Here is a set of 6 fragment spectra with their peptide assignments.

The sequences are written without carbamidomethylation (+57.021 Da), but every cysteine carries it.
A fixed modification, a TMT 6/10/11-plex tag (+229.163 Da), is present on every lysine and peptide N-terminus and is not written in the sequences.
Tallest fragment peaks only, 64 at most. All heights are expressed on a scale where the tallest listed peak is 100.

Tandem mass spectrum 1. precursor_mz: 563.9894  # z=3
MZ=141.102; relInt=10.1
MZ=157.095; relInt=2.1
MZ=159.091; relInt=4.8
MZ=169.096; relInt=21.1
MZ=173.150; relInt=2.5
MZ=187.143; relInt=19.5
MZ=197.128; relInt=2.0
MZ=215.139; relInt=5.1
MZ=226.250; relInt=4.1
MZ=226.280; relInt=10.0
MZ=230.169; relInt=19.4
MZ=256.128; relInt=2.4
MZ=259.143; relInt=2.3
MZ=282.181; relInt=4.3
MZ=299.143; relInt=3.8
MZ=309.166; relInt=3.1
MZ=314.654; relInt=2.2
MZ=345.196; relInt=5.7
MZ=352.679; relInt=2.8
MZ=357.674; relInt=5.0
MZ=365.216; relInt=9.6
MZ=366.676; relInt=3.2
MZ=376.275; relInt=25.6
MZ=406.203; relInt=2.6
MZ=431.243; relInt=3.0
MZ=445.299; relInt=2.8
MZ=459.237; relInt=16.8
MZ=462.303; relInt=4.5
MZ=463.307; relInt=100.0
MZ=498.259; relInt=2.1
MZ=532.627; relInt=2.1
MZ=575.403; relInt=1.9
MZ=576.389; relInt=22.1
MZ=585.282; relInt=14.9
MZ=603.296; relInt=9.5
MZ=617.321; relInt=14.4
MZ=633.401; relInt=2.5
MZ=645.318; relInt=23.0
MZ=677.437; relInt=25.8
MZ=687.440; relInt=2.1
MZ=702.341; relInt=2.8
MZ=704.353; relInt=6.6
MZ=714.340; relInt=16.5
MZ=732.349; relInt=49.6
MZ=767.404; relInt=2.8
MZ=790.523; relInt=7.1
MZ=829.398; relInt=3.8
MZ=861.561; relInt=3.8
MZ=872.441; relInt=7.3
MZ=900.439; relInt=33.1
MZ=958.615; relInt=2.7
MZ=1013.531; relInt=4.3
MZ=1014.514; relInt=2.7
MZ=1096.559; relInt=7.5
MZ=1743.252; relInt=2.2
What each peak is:
141.102 → internal PA-CO
159.091 → immonium W
169.096 → internal PA
187.143 → internal LT-CO
197.128 → internal LT-H2O
215.139 → internal LT
230.169 → intact tag
256.128 → internal SPA
282.181 → internal PAL
345.196 → b1
376.275 → y1
431.243 → a2
445.299 → y2-H2O
459.237 → b2
463.307 → y2
576.389 → y3
617.321 → a3
645.318 → b3
677.437 → y4
704.353 → a4
714.340 → b4-H2O
732.349 → b4
790.523 → y5
829.398 → b5
861.561 → y6
872.441 → a6
900.439 → b6
958.615 → y7
1013.531 → b7
1096.559 → b8-H2O
First choice: DNWSPALTISK
Confidence in the match: 99%
Could also be: none in contention

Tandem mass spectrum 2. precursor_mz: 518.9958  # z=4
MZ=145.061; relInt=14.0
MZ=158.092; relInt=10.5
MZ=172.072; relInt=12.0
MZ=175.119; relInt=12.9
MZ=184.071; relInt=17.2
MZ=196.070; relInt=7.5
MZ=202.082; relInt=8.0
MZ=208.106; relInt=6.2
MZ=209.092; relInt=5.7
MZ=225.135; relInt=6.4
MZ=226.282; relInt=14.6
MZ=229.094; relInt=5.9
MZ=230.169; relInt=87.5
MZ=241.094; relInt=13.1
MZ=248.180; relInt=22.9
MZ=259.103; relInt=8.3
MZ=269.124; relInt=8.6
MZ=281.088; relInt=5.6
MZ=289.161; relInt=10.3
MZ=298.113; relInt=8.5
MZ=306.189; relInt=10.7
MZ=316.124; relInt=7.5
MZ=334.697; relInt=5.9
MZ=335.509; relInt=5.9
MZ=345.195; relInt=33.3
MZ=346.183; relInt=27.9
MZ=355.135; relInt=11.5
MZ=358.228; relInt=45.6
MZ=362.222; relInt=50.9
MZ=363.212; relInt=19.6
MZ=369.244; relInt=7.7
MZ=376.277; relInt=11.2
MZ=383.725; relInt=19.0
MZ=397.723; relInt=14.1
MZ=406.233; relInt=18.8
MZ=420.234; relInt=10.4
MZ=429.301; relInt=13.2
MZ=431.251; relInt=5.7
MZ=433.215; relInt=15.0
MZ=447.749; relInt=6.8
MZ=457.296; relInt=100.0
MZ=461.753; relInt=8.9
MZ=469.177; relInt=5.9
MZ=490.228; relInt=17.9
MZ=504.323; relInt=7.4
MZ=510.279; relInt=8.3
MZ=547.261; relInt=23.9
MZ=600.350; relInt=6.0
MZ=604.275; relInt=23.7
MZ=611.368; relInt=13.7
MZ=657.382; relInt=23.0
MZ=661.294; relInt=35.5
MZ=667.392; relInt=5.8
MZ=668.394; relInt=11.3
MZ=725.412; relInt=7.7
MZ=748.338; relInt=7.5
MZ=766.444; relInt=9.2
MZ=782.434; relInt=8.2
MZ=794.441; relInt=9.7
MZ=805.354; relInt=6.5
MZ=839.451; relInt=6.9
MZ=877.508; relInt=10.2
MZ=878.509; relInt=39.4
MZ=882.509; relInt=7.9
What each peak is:
158.092 → y1-NH3
172.072 → internal GGG
175.119 → y1
184.071 → internal GGS-H2O
202.082 → internal GGS
208.106 → y5-H2O++
229.094 → internal GGGG
230.169 → intact tag
259.103 → internal GGGS
269.124 → internal PGGG
289.161 → y3
346.183 → y4
358.228 → b1
429.301 → a2
433.215 → y5
457.296 → b2
490.228 → y6
547.261 → y7
604.275 → y8
611.368 → b4
661.294 → y9
668.394 → b5
725.412 → b6
748.338 → y10
782.434 → b7
805.354 → y11
839.451 → b8
First choice: QVPGGGGGGGSGGGGGSGGGGSGGGR
Confidence in the match: 99%
Could also be: none in contention

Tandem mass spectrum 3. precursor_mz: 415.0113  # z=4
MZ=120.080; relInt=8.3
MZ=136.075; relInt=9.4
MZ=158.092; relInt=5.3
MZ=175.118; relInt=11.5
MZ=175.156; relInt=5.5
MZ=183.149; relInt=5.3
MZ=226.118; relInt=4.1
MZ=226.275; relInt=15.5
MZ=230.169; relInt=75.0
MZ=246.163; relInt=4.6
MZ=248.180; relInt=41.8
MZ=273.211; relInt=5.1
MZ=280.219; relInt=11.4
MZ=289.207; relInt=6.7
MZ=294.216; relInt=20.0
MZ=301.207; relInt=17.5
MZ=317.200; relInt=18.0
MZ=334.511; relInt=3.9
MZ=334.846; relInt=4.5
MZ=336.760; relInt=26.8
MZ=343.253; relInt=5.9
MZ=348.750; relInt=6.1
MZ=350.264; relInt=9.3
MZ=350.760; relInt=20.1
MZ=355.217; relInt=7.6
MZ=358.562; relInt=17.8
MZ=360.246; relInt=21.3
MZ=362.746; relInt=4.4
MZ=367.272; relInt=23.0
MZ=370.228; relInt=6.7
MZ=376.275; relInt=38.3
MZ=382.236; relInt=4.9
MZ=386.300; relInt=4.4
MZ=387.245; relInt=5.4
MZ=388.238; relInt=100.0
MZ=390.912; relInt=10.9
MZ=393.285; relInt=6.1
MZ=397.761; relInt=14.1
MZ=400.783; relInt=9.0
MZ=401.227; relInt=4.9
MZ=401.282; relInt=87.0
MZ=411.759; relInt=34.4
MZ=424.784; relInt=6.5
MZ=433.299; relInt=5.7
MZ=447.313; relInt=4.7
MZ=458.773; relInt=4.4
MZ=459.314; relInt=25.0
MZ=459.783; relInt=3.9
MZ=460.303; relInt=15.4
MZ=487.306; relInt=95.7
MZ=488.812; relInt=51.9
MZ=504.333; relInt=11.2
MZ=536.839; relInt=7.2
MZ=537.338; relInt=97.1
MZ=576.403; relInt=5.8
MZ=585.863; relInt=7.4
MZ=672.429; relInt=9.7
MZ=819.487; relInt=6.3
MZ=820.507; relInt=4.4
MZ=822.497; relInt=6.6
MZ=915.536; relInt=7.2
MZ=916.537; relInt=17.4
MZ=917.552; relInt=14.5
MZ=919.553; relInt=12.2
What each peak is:
226.118 → internal PGA
230.169 → intact tag
289.207 → a1
317.200 → b1
358.562 → y6+++
360.246 → a2
367.272 → y2++
370.228 → b2-H2O
376.275 → y1
388.238 → b2
390.912 → y7+++
424.784 → y3++
459.314 → a3
460.303 → y4++
487.306 → b3
488.812 → y5++
537.338 → y6++
585.863 → y7++
First choice: SAVPPGADKK
Confidence in the match: 99%
Could also be: none in contention

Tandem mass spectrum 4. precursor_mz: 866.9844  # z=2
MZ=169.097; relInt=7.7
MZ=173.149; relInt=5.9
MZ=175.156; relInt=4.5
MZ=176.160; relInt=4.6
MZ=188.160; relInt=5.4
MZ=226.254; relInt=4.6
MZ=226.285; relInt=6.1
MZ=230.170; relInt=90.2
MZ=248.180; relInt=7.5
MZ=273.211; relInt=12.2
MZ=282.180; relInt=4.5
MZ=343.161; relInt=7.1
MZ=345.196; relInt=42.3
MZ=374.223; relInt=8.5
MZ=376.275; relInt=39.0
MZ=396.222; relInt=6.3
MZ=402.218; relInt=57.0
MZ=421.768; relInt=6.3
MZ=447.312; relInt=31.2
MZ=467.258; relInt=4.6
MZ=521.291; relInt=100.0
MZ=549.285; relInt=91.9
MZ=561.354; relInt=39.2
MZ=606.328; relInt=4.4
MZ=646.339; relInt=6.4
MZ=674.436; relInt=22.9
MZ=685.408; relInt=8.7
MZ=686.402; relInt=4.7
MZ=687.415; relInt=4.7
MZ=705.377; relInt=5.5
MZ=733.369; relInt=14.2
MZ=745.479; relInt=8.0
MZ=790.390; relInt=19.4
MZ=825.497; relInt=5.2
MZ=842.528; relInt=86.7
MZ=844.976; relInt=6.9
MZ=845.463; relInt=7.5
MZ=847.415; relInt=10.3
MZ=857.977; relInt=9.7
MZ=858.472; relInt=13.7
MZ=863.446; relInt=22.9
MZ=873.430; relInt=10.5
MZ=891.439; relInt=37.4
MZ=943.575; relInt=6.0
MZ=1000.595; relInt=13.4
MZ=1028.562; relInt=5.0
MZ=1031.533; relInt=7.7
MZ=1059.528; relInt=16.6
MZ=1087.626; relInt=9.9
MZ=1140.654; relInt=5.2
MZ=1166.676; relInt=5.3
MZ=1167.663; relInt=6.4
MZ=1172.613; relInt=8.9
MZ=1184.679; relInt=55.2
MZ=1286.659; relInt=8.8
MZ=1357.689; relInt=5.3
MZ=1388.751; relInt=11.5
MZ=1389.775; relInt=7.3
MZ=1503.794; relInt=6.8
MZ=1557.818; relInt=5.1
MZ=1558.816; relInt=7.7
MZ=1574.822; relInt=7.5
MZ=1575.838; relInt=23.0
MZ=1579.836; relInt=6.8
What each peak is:
169.097 → internal PA
230.170 → intact tag
282.180 → internal PAL
343.161 → internal PSGT
345.196 → b1
374.223 → a2
376.275 → y1
396.222 → internal PALN
402.218 → b2
421.768 → y6++
447.312 → y2
467.258 → internal PALNA
521.291 → a3
549.285 → b3
561.354 → y3
646.339 → b4
674.436 → y4
705.377 → a5
733.369 → b5
745.479 → y5
790.390 → b6
825.497 → y6-NH3
842.528 → y6
857.977 → parent-H2O++
858.472 → parent-NH3++
863.446 → a7
873.430 → b7-H2O
891.439 → b7
943.575 → y7
1000.595 → y8
1031.533 → a9
1059.528 → b9
1087.626 → y9
1166.676 → y10-H2O
1167.663 → y10-NH3
1172.613 → b10
1184.679 → y10
1286.659 → b11
1357.689 → b12
First choice: DGFPSGTPALNAK
Confidence in the match: 99%
Could also be: none in contention

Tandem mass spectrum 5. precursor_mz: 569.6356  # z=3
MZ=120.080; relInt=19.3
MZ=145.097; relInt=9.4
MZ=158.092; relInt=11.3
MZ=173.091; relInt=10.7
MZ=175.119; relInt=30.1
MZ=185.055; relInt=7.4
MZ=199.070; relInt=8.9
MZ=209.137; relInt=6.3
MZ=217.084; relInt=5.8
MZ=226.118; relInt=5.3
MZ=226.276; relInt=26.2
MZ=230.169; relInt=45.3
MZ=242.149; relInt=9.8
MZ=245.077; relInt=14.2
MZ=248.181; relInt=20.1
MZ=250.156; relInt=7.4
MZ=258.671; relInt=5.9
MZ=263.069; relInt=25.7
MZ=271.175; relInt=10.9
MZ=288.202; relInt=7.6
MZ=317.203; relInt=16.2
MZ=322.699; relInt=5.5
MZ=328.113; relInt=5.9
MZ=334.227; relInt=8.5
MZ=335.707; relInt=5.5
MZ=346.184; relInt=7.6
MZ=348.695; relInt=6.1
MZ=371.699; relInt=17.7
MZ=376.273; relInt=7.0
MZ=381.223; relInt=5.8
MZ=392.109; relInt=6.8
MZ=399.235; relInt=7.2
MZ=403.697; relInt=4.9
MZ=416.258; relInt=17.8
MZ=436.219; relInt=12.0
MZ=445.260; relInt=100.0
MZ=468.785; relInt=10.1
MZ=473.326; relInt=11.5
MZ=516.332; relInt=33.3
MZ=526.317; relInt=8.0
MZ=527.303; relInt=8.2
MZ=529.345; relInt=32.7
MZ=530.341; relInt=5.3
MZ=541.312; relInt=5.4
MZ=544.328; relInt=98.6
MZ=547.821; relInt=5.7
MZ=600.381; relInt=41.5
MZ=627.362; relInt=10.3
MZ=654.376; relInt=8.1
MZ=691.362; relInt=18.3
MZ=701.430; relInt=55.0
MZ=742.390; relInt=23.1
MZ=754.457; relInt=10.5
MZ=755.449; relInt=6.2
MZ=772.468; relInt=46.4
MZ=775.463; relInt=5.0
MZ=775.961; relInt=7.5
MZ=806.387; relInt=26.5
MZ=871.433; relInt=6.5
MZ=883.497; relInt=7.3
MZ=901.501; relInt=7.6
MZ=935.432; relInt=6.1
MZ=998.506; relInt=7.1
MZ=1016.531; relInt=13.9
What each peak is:
145.097 → internal AT-CO
158.092 → y1-NH3
173.091 → internal AT
175.119 → y1
230.169 → intact tag
242.149 → internal LQ
245.077 → internal DE
263.069 → internal M(ox)D
271.175 → y2-NH3
288.202 → y2
317.203 → b1
392.109 → internal M(ox)DE
399.235 → y3-NH3
416.258 → y3
445.260 → b2
516.332 → a3
526.317 → b3-H2O
527.303 → b3-NH3
529.345 → y4
544.328 → b3
600.381 → y5
627.362 → b4-CH4SO
691.362 → b4
701.430 → y6
742.390 → b5-CH4SO
754.457 → y7-H2O
755.449 → y7-NH3
772.468 → y7
806.387 → b5
871.433 → b6-CH4SO
883.497 → y8-H2O
901.501 → y8
935.432 → b6
1016.531 → y9
First choice: SQVM(ox)DEATALQLR
Confidence in the match: 99%
Could also be: none in contention

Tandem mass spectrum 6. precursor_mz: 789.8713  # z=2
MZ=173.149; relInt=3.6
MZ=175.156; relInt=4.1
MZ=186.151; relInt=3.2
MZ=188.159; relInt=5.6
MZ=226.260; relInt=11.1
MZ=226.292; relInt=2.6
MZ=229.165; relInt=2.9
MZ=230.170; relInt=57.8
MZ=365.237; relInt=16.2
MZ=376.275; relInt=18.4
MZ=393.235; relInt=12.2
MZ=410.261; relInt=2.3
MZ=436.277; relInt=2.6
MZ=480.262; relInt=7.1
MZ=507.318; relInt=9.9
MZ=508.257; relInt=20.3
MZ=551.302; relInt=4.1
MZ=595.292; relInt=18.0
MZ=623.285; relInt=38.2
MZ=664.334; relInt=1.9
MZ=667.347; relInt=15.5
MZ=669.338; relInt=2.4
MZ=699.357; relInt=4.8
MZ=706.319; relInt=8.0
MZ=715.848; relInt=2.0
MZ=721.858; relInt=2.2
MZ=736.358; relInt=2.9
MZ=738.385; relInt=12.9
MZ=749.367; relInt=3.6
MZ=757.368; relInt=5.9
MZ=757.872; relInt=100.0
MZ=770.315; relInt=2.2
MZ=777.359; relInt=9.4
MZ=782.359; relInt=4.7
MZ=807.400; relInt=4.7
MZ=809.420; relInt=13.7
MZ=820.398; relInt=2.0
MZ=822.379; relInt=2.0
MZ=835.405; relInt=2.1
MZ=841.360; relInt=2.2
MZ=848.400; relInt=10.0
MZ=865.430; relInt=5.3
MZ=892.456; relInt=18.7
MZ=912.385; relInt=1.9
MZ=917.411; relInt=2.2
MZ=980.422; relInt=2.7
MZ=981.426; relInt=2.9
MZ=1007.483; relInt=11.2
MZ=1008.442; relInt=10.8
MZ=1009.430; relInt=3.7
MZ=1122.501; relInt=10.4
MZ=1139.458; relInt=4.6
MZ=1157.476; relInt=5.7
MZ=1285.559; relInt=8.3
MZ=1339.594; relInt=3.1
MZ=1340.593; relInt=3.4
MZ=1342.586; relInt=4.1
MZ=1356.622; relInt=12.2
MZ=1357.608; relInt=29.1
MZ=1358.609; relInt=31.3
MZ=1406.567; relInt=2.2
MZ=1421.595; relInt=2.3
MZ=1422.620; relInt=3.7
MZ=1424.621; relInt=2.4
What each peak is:
230.170 → intact tag
365.237 → a1
376.275 → y1
393.235 → b1
480.262 → a2
507.318 → y2
508.257 → b2
595.292 → a3
623.285 → b3
667.347 → y3
706.319 → b4-CH4SO
738.385 → y4
757.872 → parent-CH4SO++
770.315 → b4
777.359 → b5-CH4SO
809.420 → y5
841.360 → b5
848.400 → b6-CH4SO
892.456 → y6-CH4SO
912.385 → b6
1007.483 → y7-CH4SO
First choice: YDDM(ox)AACMK
Confidence in the match: 99%
Could also be: none in contention

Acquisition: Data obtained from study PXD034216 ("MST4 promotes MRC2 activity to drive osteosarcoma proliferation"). Taxon: Homo sapiens. Experimental condition: strain: SaOS-2; material: osteosarcoma cells; tmt mix: MST4 overexpression and empty vector control, three replicates each. Proteins were cut into peptides with trypsin. The mass spectrometer used was Orbitrap Fusion, with HCD as the fragmentation method.